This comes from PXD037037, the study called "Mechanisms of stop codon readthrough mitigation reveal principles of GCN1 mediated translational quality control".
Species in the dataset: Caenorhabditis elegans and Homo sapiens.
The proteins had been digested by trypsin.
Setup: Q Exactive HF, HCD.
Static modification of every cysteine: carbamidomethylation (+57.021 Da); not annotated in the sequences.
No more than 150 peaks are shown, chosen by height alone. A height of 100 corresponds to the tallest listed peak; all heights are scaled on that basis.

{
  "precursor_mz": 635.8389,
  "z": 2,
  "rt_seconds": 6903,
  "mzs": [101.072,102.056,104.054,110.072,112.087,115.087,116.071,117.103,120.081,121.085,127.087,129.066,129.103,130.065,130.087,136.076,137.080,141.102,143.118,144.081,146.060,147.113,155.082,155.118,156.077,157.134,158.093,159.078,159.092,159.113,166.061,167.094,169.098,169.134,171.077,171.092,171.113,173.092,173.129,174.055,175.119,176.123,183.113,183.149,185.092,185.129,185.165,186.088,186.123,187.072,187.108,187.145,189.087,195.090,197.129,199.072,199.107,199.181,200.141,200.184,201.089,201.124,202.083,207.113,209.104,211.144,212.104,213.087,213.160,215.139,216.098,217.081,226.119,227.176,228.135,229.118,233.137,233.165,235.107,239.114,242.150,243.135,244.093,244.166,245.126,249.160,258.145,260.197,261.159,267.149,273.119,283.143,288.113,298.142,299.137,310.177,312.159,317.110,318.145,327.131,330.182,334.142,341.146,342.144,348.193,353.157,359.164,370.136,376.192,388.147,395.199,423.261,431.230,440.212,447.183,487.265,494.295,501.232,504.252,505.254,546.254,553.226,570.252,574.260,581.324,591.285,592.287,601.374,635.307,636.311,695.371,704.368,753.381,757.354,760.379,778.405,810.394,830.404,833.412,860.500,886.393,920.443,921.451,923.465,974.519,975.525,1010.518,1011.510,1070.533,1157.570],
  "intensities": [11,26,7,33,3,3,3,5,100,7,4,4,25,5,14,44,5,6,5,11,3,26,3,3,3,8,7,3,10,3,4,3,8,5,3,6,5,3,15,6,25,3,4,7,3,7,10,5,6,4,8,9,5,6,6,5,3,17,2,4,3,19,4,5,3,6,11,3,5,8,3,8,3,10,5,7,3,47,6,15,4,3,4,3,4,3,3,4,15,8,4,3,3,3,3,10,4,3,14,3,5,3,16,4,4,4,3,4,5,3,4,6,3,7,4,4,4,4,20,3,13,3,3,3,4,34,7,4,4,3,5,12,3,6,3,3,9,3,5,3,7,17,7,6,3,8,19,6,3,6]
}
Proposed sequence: IFSLDNSALYK
Est. probability: 99%
Mods: none
Precursor mass error: +2.2 ppm
Intensity explained: 32%
Protein: Bifunctional heparan sulfate N-deacetylase/N-sulfotransferase 1 (hst-1, Q966W3)
Protein positions: 821-831
Organism: Caenorhabditis elegans
Observed mass: 1269.663 Da
Order taken from the database: none
Fragment matches: [(120.081, "immonium F"), (233.165, "a2"), (136.076, "immonium Y"), (147.113, "y1"), (129.103, "y1-H2O"), (1010.518, "y9"), (261.159, "b2"), (130.087, "y1-NH3"), (310.177, "y2"), (810.394, "y7"), (121.085, "immonium F M+1"), (423.261, "y3"), (1157.570, "y10"), (923.465, "y8"), (330.182, "b3-H2O"), (137.080, "immonium Y M+1"), (695.371, "y6"), (348.193, "b3"), (581.324, "y5"), (494.295, "y4"), (273.119, "int(NSA)"), (388.147, "int(DNSA)"), (830.404, "b8-H2O"), (317.110, "int(DNS)")]